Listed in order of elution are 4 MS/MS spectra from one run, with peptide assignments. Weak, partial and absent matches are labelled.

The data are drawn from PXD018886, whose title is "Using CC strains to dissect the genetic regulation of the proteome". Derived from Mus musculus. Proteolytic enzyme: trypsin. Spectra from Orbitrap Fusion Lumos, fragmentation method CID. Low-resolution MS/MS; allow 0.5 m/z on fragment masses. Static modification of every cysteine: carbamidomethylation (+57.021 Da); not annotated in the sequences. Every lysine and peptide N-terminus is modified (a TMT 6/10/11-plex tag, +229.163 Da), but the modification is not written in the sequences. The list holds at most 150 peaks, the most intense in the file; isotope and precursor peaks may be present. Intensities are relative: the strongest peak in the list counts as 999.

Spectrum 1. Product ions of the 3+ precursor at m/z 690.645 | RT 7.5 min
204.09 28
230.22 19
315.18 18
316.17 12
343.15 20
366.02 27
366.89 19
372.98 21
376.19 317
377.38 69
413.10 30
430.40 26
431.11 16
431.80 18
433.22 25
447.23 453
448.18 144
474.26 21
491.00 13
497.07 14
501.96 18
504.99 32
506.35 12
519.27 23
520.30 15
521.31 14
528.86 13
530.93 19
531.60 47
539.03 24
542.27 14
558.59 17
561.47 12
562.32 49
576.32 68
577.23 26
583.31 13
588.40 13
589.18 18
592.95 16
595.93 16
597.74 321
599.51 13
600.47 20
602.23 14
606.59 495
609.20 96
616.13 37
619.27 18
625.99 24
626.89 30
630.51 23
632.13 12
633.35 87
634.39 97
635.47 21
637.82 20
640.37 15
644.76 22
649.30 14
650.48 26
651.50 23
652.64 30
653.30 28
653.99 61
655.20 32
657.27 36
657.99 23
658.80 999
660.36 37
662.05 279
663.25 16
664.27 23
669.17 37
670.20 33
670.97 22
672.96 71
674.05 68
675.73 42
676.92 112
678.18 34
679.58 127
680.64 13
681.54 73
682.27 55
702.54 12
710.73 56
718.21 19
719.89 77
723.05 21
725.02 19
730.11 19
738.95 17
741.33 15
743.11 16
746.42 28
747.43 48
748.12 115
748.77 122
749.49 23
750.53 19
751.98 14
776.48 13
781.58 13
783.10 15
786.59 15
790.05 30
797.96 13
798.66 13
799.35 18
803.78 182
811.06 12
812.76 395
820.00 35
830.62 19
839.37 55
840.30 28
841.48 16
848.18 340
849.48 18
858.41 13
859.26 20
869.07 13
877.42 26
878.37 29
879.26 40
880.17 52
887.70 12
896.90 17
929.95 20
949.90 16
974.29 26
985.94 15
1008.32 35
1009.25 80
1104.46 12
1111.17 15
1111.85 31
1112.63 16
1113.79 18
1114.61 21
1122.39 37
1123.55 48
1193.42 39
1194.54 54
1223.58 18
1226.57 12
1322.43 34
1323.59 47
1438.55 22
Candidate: DECN(+0.98)MENAENGEAK, 0.90; else DECNMEN(+0.98)AENGEAK, 0.05
Localization is not certain.
Peak labels (first sequence): 376.19 y1 | 447.23 y2 | 576.32 y3 | 633.35 y4 | 747.43 y5 | 634.39 b3 | 1009.25 b6 | 1194.54 b8 | 597.74 b8²⁺ | 1323.59 b9 | 662.05 b9²⁺ | 748.12 b11²⁺ | 812.76 b12²⁺ | 848.18 b13²⁺ | 803.78 b12-H2O²⁺ or b12-NH3²⁺ | 377.38 y1+i | 448.18 y2+i | 577.23 y3+i | 635.47 b3+i

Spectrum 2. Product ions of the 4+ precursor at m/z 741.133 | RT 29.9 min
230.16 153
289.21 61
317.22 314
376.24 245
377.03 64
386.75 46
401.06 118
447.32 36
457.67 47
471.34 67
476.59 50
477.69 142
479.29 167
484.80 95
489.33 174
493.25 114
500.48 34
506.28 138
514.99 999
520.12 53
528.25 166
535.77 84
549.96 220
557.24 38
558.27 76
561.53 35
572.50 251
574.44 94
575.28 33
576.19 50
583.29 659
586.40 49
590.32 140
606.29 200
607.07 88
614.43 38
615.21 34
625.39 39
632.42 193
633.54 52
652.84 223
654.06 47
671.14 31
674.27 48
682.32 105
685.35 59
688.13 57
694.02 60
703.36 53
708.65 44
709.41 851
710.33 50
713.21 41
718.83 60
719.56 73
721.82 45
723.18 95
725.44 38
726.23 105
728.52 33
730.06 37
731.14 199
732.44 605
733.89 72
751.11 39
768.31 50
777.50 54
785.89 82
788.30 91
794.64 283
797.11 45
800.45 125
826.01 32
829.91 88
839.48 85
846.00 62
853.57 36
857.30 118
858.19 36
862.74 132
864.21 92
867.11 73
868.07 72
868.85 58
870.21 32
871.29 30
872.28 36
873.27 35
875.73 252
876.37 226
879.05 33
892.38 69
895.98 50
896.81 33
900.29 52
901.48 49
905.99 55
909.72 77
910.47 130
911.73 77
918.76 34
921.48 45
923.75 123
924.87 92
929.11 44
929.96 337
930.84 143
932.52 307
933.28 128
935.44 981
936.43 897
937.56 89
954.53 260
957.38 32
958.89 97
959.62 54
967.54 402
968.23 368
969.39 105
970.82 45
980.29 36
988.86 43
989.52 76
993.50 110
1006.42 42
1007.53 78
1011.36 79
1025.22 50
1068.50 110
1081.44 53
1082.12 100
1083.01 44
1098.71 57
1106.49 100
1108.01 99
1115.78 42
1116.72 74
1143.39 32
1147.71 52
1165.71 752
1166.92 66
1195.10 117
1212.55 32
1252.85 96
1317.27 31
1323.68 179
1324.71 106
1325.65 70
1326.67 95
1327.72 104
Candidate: unassigned

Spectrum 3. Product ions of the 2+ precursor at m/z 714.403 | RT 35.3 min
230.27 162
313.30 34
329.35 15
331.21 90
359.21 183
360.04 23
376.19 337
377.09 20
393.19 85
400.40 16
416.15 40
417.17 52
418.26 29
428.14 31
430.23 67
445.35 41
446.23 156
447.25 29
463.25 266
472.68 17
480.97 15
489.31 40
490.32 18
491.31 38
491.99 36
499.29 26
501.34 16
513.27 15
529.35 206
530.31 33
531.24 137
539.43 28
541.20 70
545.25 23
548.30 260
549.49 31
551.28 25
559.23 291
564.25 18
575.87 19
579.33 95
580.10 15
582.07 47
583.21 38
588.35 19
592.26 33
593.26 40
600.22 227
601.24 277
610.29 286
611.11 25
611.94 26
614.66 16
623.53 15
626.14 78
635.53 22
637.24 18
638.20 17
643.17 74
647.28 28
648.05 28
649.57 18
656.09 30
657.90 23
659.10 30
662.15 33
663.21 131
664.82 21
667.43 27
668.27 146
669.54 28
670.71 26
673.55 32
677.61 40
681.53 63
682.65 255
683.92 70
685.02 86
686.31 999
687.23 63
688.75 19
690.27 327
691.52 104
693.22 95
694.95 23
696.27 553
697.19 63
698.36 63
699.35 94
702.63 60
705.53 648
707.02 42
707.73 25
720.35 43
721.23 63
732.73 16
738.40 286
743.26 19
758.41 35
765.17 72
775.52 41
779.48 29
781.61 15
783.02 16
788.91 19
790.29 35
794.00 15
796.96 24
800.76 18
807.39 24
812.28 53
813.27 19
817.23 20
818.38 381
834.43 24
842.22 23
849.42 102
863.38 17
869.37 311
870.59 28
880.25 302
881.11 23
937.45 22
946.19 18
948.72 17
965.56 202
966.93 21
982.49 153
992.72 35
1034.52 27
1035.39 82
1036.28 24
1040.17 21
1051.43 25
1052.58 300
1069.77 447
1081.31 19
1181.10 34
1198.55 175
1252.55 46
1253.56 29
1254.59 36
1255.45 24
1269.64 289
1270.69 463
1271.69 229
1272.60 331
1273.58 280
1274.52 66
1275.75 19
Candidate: ESLMQFSK, 0.99
Peak labels: 376.19 y1 | 463.25 y2 | 610.29 y3 | 738.40 y4 | 869.37 y5 | 982.49 y6 | 1069.77 y7 | 446.23 b2 | 559.23 b3 | 690.27 b4 | 818.38 b5 | 1052.58 b7 | 592.26 y3-H2O | 593.26 y3-NH3 | 720.35 y4-H2O | 428.14 b2-H2O | 541.20 b3-H2O | 1034.52 b7-H2O | 1035.39 b7-NH3 | 331.21 a1 | 531.24 a3 | 937.45 a6 | 359.21 b1 or y1-NH3 | 965.56 b6 or y6-NH3 | 705.53 precursor-H2O²⁺ | 377.09 y1+i | 447.25 b2+i | 611.11 y3+i | 1036.28 b7-NH3+i

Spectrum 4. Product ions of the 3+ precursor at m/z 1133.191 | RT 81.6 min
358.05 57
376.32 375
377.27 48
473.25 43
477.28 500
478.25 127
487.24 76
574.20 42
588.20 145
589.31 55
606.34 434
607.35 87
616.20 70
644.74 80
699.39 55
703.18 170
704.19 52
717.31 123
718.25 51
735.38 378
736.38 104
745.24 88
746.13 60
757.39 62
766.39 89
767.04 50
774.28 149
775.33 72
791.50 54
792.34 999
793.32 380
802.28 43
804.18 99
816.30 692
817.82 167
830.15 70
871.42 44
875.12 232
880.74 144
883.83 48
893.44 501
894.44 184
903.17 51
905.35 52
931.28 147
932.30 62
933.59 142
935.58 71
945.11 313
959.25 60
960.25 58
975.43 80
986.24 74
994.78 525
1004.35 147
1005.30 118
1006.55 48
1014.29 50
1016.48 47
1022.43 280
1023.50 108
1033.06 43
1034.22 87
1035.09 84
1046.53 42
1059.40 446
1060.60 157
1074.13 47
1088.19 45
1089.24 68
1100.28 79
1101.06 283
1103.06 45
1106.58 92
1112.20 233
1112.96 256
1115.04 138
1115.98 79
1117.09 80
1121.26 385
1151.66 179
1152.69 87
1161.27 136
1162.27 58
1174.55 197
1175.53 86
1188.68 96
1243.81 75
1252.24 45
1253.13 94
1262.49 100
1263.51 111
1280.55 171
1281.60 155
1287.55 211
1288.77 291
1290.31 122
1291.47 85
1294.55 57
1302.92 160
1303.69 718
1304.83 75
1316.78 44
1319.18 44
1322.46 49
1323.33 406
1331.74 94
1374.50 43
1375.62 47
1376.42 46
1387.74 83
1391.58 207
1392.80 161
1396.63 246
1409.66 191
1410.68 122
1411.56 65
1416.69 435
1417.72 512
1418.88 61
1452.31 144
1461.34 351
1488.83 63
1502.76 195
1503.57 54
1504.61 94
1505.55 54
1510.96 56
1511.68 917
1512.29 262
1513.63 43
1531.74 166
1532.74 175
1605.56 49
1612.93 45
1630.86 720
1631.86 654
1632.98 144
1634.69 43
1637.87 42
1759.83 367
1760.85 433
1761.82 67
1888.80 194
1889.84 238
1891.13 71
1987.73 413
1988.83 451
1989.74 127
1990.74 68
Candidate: EQSELDQ(+0.98)DLEDVEEVEEEETGEETK, 0.90
Peak labels: 376.32 y1 | 477.28 y2 | 606.34 y3 | 735.38 y4 | 792.34 y5 | 893.44 y6 | 1022.43 y7 | 1151.66 y8 | 1280.55 y9 | 1409.66 y10 | 1637.87 y12 | 883.83 y13²⁺ | 933.59 y14²⁺ | 1112.20 y17²⁺ | 487.24 b2 | 574.20 b3 | 703.18 b4 | 931.28 b6 | 1288.77 b9 | 1417.72 b10 | 1532.74 b11 | 1760.85 b13 | 880.74 b13²⁺ | 945.11 b14²⁺ | 994.78 b15²⁺ | 1059.40 b16²⁺ | 1188.68 b18²⁺ | 1253.13 b19²⁺ | 1303.69 b20²⁺ | 1396.63 b22²⁺ | 1461.34 b23²⁺ | 1511.68 b24²⁺ | 717.31 y4-H2O | 1262.49 y9-H2O | 1263.51 y9-NH3 | 1391.58 y10-H2O | 1115.04 b17-H2O²⁺ | 1294.55 b20-H2O²⁺ | 1323.33 b21-H2O²⁺ | 1387.74 b22-H2O²⁺ | 1452.31 b23-H2O²⁺ | 1502.76 b24-H2O²⁺ | 588.20 y3-H2O or b8²⁺ | 816.30 b12²⁺ or b5 | 377.27 y1+i | 478.25 y2+i | 607.35 y3+i | 704.19 b4+i | 718.25 y4-H2O+i | 736.38 y4+i | 793.32 y5+i | 894.44 y6+i | 932.30 b6+i | 1023.50 y7+i | 1152.69 y8+i | 1281.60 y9+i | 1410.68 y10+i | 1418.88 b10+i | 1761.82 b13+i